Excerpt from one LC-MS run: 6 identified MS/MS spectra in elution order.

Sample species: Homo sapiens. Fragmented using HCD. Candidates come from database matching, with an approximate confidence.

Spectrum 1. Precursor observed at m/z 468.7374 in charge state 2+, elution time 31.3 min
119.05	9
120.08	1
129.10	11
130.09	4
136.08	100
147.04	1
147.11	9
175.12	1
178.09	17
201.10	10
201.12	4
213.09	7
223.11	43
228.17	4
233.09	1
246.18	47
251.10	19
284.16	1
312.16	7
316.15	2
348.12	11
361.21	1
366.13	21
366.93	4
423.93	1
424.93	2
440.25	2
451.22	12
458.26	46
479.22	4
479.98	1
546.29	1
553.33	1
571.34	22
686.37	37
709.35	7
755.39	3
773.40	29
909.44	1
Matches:
- YSDIPDVK - 0.99
Mods: none
Intensity explained: 88%
Peaks accounted for:
- 147.11: y1
- 246.18: y2
- 361.21: y3
- 458.26: y4
- 571.34: y5
- 686.37: y6
- 773.40: y7
- 251.10: b2
- 366.13: b3
- 479.22: b4
- 129.10: y1-H2O
- 130.09: y1-NH3
- 228.17: y2-H2O
- 440.25: y4-H2O
- 553.33: y5-H2O
- 755.39: y7-H2O
- 233.09: b2-H2O
- 348.12: b3-H2O
- 223.11: a2
- 451.22: a4
- 213.09: int. PD
- 312.16: int. PDV
- 316.15: int. SDI
- 136.08: Imm-Y

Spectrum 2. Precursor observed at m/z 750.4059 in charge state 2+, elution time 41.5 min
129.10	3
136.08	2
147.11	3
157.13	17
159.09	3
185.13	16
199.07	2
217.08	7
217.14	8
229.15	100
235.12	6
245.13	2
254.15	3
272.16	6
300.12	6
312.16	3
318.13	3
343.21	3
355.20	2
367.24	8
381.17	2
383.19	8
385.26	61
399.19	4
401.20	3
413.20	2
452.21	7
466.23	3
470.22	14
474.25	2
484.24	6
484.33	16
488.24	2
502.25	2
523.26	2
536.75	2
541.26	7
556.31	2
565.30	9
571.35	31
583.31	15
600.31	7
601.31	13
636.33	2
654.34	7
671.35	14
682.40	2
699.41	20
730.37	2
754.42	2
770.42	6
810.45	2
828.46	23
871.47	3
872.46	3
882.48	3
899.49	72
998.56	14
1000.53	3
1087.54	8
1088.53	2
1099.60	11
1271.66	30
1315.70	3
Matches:
- ALSETVAEQSVRPL - 0.99
Mods: none
Intensity explained: 77%
From protein: Volume-regulated anion channel subunit LRRC8B (LRRC8B, Q6P9F7)
Peaks accounted for:
- 229.15: y2
- 385.26: y3
- 484.33: y4
- 571.35: y5
- 699.41: y6
- 828.46: y7
- 899.49: y8
- 998.56: y9
- 1099.60: y10
- 185.13: b2
- 272.16: b3
- 401.20: b4
- 502.25: b5
- 601.31: b6
- 1271.66: b12
- 636.33: b12²⁺
- 682.40: y6-NH3
- 810.45: y7-H2O
- 254.15: b3-H2O
- 383.19: b4-H2O
- 484.24: b5-H2O
- 583.31: b6-H2O
- 654.34: b7-H2O
- 157.13: a2
- 474.25: a5
- 199.07: int. SE-H2O
- 217.08: int. SE
- 300.12: int. SET-H2O
- 318.13: int. SET
- 343.21: int. SVR

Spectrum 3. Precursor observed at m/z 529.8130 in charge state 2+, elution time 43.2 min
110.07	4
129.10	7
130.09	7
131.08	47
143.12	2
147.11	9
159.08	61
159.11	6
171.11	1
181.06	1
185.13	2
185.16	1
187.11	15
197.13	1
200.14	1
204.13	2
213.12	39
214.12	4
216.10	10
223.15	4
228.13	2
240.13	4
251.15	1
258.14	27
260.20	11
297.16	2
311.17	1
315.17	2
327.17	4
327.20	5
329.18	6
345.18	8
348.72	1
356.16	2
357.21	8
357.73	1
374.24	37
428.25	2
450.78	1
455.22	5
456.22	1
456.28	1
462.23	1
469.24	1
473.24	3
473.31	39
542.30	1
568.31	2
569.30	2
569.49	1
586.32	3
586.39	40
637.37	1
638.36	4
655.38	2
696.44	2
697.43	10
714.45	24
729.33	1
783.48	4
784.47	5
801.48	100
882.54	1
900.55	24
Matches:
- SAVSQLVNLK - 0.99
Mods: none
Intensity explained: 87%
From protein: Volume-regulated anion channel subunit LRRC8B (LRRC8B, Q6P9F7)
Peaks accounted for:
- 147.11: y1
- 260.20: y2
- 374.24: y3
- 473.31: y4
- 586.39: y5
- 714.45: y6
- 357.73: y6²⁺
- 801.48: y7
- 900.55: y8
- 450.78: y8²⁺
- 159.08: b2
- 258.14: b3
- 345.18: b4
- 473.24: b5
- 586.32: b6
- 129.10: y1-H2O
- 130.09: y1-NH3
- 357.21: y3-NH3
- 456.28: y4-NH3
- 697.43: y6-NH3
- 783.48: y7-H2O
- 882.54: y8-H2O
- 240.13: b3-H2O
- 327.17: b4-H2O
- 455.22: b5-H2O
- 568.31: b6-H2O
- 131.08: a2
- 143.12: int. AV-CO
- 159.11: int. VS-CO
- 171.11: int. AV
- 187.11: int. VS
- 200.14: int. NL-CO
- 214.12: int. VN
- 216.10: int. SQ
- 228.13: int. NL
- 297.16: int. VSQ-H2O
- 311.17: int. SQL-H2O
- 315.17: int. VSQ
- 327.20: int. LVN
- 329.18: int. SQL
- 428.25: int. VSQL

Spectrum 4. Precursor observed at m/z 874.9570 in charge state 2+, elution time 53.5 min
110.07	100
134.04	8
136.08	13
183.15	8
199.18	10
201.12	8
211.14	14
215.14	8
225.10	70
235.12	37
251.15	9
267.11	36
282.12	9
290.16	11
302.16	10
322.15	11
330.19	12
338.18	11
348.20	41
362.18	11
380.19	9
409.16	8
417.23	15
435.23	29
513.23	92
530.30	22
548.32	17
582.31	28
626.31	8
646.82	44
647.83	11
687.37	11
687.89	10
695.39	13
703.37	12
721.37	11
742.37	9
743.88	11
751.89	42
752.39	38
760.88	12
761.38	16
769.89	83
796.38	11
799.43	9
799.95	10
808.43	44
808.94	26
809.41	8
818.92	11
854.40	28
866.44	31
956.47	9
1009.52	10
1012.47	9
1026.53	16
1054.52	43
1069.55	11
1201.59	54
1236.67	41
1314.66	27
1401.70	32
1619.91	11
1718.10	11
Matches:
- IPHSIFSLNNLHELD - 0.90
Mods: none
Intensity explained: 73%
From protein: Volume-regulated anion channel subunit LRRC8B (LRRC8B, Q6P9F7)
Peaks accounted for:
- 134.04: y1
- 513.23: y4
- 626.31: y5
- 854.40: y7
- 1054.52: y9
- 1201.59: y10
- 1314.66: y11
- 1401.70: y12
- 769.89: y13²⁺
- 211.14: b2
- 348.20: b3
- 435.23: b4
- 548.32: b5
- 695.39: b6
- 1236.67: b11
- 687.37: b12²⁺
- 751.89: b13²⁺
- 808.43: b14²⁺
- 760.88: y13-H2O²⁺
- 761.38: y13-NH3²⁺
- 809.41: y14-H2O²⁺
- 330.19: b3-H2O
- 417.23: b4-H2O
- 799.43: b14-H2O²⁺
- 183.15: a2
- 866.44: precursor-NH3²⁺
- 201.12: int. SI
- 225.10: int. HS
- 235.12: int. PH
- 251.15: int. LH
- 267.11: int. HE
- 322.15: int. PHS
- 338.18: int. HSI
- 582.31: int. PHSIF
- 110.07: Imm-H

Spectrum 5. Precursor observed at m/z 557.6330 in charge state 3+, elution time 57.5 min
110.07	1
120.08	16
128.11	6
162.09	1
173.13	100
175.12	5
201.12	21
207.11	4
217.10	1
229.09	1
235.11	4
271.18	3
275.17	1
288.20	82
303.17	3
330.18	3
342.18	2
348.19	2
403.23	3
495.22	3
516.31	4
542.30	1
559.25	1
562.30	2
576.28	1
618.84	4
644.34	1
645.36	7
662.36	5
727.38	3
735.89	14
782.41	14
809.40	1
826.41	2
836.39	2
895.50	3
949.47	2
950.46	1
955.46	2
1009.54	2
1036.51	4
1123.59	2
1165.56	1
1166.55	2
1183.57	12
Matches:
- SIFSLNNLHELDLR - 0.99
Mods: none
Intensity explained: 88%
From protein: Volume-regulated anion channel subunit LRRC8B (LRRC8B, Q6P9F7)
Peaks accounted for:
- 175.12: y1
- 288.20: y2
- 403.23: y3
- 516.31: y4
- 645.36: y5
- 782.41: y6
- 895.50: y7
- 1009.54: y8
- 1123.59: y9
- 562.30: y9²⁺
- 618.84: y10²⁺
- 735.89: y12²⁺
- 201.12: b2
- 348.19: b3
- 662.36: b6
- 271.18: y2-NH3
- 727.38: y12-NH3²⁺
- 330.18: b3-H2O
- 644.34: b6-H2O
- 173.13: a2
- 207.11: int. FS-CO
- 217.10: int. FS-H2O
- 229.09: int. NN
- 235.11: int. FS
- 342.18: int. LNN
- 495.22: int. HELD
- 110.07: Imm-H
- 120.08: Imm-F

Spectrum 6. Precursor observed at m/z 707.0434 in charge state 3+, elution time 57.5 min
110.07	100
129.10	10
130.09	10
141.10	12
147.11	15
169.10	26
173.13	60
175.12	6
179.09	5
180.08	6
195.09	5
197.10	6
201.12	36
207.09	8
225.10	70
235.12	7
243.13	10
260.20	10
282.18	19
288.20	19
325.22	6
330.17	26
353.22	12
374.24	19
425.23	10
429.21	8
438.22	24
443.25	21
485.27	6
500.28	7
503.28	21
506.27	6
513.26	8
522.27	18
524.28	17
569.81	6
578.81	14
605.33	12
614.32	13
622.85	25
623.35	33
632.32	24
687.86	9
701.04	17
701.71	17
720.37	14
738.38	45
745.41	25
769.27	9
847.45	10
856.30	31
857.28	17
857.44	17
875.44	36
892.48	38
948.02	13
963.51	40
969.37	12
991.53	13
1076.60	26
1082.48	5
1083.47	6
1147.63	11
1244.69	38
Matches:
- HSSLVVDHPALAFLEENLK - 0.99
Mods: none
Intensity explained: 81%
From protein: Volume-regulated anion channel subunit LRRC8B (LRRC8B, Q6P9F7)
Peaks accounted for:
- 147.11: y1
- 260.20: y2
- 374.24: y3
- 503.28: y4
- 632.32: y5
- 745.41: y6
- 892.48: y7
- 963.51: y8
- 1076.60: y9
- 1147.63: y10
- 1244.69: y11
- 622.85: y11²⁺
- 948.02: y17²⁺
- 991.53: y18²⁺
- 225.10: b2
- 524.28: b5
- 623.35: b6
- 738.38: b7
- 875.44: b8
- 438.22: b8²⁺
- 522.27: b10²⁺
- 578.81: b11²⁺
- 614.32: b12²⁺
- 687.86: b13²⁺
- 129.10: y1-H2O
- 130.09: y1-NH3
- 485.27: y4-H2O
- 207.09: b2-H2O
- 506.27: b5-H2O
- 720.37: b7-H2O
- 429.21: b8-H2O²⁺
- 513.26: b10-H2O²⁺
- 569.81: b11-H2O²⁺
- 197.10: a2
- 847.45: a8
- 701.04: precursor-H2O³⁺
- 141.10: int. PA-CO
- 169.10: int. PA
- 173.13: int. SL-CO
- 201.12: int. SL
- 235.12: int. HP
- 243.13: int. LE
- 282.18: int. PAL
- 353.22: int. PALA
- 500.28: int. PALAF
- 110.07: Imm-H